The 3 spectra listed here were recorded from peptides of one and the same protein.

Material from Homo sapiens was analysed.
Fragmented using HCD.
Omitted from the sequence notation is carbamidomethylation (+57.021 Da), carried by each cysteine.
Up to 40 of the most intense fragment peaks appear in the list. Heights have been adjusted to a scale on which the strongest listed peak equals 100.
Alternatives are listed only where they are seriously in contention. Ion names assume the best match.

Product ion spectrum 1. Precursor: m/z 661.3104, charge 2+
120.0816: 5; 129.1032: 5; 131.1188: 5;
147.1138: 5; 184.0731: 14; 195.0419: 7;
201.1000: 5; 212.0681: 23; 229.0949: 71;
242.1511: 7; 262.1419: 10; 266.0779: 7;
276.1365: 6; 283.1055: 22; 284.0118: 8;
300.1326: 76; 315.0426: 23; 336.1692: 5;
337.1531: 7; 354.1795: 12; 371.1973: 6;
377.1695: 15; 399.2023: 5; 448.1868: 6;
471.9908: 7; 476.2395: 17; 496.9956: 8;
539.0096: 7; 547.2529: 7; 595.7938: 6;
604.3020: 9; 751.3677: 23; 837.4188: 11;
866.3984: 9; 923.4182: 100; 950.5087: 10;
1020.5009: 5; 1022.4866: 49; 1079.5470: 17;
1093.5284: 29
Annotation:
120.08	imm(F)
129.10	y1-H2O
147.11	y1
201.10	a2
212.07	b2-NH3
229.09	b2
262.14	y2
276.14	internal FQ
283.11	b3-NH3
300.13	b3
377.17	y3
399.20	b4
448.19	internal GDFQ
476.24	y4
604.30	y5
751.37	y6
866.40	y7
923.42	y8
1022.49	y9
1093.53	y10
ID: NNAVGDFQVDDK (prob. 99%)

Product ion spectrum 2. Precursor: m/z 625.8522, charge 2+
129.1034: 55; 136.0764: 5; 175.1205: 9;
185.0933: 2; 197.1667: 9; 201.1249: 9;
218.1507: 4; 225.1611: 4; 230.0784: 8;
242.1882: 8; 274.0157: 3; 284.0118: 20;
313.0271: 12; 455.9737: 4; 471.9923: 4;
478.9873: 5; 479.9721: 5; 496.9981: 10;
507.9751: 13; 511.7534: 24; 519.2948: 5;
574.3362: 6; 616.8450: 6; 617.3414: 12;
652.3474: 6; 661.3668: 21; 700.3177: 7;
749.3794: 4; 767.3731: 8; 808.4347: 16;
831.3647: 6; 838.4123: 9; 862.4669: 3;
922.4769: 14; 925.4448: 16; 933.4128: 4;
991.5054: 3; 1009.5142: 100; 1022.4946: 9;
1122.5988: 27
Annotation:
175.12	y1
201.12	internal IS
225.16	b2-NH3
242.19	b2
574.34	y5
616.85	precursor-H2O^2
617.34	precursor-NH3^2
661.37	y6
808.43	y7
922.48	y8
991.51	y9-H2O
1009.51	y9
1122.60	y10
ID: KISNFSANLTR (prob. 99%)

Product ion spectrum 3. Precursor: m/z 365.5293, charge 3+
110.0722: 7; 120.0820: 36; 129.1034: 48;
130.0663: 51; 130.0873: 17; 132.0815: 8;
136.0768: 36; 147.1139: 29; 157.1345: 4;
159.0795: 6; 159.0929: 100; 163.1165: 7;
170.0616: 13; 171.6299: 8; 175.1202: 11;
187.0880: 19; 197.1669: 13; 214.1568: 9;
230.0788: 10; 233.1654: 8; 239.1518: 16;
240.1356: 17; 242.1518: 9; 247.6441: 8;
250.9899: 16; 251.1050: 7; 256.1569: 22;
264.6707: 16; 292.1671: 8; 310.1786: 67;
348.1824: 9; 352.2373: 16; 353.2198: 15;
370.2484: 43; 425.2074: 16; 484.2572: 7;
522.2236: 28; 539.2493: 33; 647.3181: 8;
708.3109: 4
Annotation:
120.08	b2-H2O^2
129.10	y1-H2O
130.09	y1-NH3
136.08	imm(Y)
147.11	y1
159.09	imm(W)
214.16	internal QI-CO
230.08	internal ND
239.15	b2-H2O
240.14	b2-NH3
242.15	internal QI
292.17	y2-H2O
310.18	y2
352.24	b3-H2O
353.22	b3-NH3
370.25	b3
425.21	y3
522.22	y4-NH3
539.25	y4
708.31	y5-NH3
ID: KQIWNDYK (prob. 99%)

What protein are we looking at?
Neuronal acetylcholine receptor subunit alpha-3 (CHRNA3, P32297).

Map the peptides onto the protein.
KQIWNDYK (88-95), NNAVGDFQVDDK (125-136), KISNFSANLTR (411-421).

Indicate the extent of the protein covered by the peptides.
Coverage by residue: 31 of 505 (6%).